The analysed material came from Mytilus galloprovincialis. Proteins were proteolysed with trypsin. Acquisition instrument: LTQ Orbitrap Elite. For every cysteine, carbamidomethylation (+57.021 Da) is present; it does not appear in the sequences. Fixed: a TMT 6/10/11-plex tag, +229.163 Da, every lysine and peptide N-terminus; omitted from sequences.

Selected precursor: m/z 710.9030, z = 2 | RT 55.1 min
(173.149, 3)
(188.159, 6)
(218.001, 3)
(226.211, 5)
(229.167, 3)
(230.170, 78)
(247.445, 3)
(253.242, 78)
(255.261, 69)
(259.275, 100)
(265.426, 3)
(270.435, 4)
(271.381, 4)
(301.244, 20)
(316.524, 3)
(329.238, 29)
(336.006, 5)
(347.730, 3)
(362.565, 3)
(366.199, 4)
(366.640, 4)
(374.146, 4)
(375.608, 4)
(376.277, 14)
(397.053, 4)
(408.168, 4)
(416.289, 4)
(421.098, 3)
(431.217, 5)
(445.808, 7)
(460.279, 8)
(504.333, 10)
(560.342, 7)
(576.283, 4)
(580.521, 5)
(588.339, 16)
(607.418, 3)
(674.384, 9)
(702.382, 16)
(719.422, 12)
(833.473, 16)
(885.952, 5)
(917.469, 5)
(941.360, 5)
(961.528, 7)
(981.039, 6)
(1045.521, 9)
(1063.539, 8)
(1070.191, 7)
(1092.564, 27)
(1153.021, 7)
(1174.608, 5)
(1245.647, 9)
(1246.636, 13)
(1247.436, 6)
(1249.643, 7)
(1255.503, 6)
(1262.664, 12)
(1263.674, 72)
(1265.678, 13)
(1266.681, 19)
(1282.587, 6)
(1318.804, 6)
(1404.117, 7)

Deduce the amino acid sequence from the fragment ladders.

The precursor has m/z 710.9030 and charge 2+, which gives a neutral mass of 1419.791 Da.

y series, read from the C-terminus, beginning at water plus a proton (19.018):
y1 376.277: +357.259 = K(+229.16)
y2 504.333: +128.056 = Q
y4 719.422: +215.089 = tentatively N + T, or Q + S, order unknown
y5 833.473: +114.051 = N
y6 961.528: +128.055 = Q
y7 1092.564: +131.036 = M
End of the y ladder to MH+: 328.23 = V with the terminal +229.16

b series, N-terminal residue first, counted from a proton (1.007):
b1 329.238: +328.231 = V with the terminal +229.16
b2 460.279: +131.041 = M
b3 588.339: +128.060 = Q
b4 702.382: +114.043 = N
b6 917.469: +215.087 = tentatively N + T, or Q + S, order unknown
b7 1045.521: +128.052 = Q
Spacing between the final b ion and MH+ minus water: 357.27 = K(+229.16)

From these steps alone: VMQN<215.087>QK.

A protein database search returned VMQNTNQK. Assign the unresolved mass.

215.087 Da is TN, whose residues add up to 215.091.
Calculated mass 1419.791 Da; observed 1419.791 Da.

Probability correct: 0.99
Assignments:
230.170 tag ion
329.238 b1+
1092.564 y7+
301.244 a1+
833.473 y5+
702.382 b4+
588.339 b3+
376.277 y1+
719.422 y4+
504.333 y2+
674.384 a4+
1045.521 b7+
460.279 b2+
560.342 a3+
961.528 y6+
917.469 b6+
374.146 MQN internal